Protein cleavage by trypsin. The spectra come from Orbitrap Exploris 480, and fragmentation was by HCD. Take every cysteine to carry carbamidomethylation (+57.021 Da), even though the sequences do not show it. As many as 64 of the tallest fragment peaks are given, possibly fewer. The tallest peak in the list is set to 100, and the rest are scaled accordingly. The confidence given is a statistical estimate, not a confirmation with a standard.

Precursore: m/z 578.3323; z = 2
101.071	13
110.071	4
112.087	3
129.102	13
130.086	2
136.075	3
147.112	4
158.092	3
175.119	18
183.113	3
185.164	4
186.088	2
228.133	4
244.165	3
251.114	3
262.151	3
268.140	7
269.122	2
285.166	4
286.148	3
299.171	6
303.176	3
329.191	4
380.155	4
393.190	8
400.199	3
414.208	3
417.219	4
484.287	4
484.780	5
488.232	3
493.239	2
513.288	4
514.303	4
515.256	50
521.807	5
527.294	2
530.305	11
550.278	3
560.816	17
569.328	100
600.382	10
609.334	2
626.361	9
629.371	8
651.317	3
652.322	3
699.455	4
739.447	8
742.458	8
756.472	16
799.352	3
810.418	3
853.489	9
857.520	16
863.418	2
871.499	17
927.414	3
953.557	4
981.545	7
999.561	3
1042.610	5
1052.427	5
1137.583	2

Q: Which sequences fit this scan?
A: QRELVLNQR
Assignment confidence: 99%
Lower-ranked matches: none close

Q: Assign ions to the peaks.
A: y1 at 175.12 | y2 at 303.18 | y3 at 417.22 | y4 at 530.31 | y5 at 629.37 | y6 at 742.46 | y7 at 871.50 | y8 2+ at 514.30 | b2 at 285.17 | b3 at 414.21 | b4 at 527.29 | b5 at 626.36 | b6 at 739.45 | b7 at 853.49 | b8 at 981.55 | y1-NH3 at 158.09 | y2-NH3 at 286.15 | b2-NH3 at 268.14 | b5-NH3 at 609.33 | a1 at 101.07 | a8 at 953.56 | prec-H2O 2+ at 569.33 | internal LN at 228.13 | Imm-R-NH3 at 112.09

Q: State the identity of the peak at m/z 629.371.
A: The signal at m/z 629.371 corresponds to y5, namely the last 5 residues (VLNQR), charge 1+.

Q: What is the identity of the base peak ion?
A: The peak at m/z 569.328 is assigned to prec-H2O 2+, which represents the whole peptide after loss of water.

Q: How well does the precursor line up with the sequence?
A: Calculated m/z 578.3333 implies an error of -1.7 ppm.

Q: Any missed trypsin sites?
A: Missed sites: 1, after R2.